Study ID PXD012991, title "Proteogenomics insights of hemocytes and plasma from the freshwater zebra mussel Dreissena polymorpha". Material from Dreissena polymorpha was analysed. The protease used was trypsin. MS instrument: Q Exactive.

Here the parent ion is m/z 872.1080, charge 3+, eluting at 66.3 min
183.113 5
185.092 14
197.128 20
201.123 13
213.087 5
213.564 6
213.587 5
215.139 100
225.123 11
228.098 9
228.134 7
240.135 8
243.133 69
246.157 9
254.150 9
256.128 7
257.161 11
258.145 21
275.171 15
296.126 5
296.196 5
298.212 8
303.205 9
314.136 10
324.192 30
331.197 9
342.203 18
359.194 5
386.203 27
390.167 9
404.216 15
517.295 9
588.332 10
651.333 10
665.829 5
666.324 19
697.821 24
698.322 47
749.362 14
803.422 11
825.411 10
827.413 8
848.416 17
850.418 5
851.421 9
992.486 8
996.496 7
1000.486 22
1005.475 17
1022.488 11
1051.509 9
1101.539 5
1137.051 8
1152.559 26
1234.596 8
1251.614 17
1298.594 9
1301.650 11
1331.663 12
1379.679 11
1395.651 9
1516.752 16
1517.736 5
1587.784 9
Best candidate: EIVATTPDTVAHQVFSN[Deamidated]NTAIEQK, 90%
Mods: deamidation on N17 | Elemental formula: C113H180N30O41 | Monoisotopic mass: 2613.2922 Da | Share of listed intensity explained: 61% | Bond coverage: 17 of 23 | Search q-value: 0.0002 | Measured neutral mass: 2613.302 Da | Order not shown by the fragments: E1-I2, P7-D8, T9-V10, S16-N17, N18-T19
Peak labels: 275.17 = y2 +QK, 404.22 = y3 +E, 517.30 = y4 +I, 588.33 = y5 +A, 803.42 = y7 +NT, 1005.48 = y9 +SN[Deamidated], 1152.56 = y10 +F, 1251.61 = y11 +V, 1379.68 = y12 +Q, 1516.75 = y13 +H, 1587.78 = y14 +A, 1000.49 = y18++, 1101.54 = y20++ +TT, 1137.05 = y21++ +A, 243.13 = b2 +EI, 342.20 = b3 +V, 827.41 = b8, 1234.60 = b23++, 257.16 = y2-H2O, 258.15 = y2-NH3, 386.20 = y3-H2O, 225.12 = b2-H2O, 324.19 = b3-H2O, 215.14 = a2, 183.11 = internal TV-H2O, 185.09 = internal PD-CO, 201.12 = internal TV, 213.09 = internal PD, 228.13 = internal QV, 296.13 = internal TPD-H2O, 314.14 = internal TPD